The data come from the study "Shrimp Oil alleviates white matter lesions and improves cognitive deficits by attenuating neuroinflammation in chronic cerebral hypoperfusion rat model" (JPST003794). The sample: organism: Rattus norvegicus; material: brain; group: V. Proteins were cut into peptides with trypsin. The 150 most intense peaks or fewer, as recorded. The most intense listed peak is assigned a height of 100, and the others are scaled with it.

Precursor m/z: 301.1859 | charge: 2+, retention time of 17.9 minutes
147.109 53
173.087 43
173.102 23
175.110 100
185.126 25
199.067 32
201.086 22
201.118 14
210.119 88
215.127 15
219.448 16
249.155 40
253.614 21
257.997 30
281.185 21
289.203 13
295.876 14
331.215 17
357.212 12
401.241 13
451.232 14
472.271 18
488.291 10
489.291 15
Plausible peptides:
1. LAAAAGK | weak
2. IAAAAGK | weak
Fragment ions for the leading candidate: y6+ (488.291), b2+ (185.126)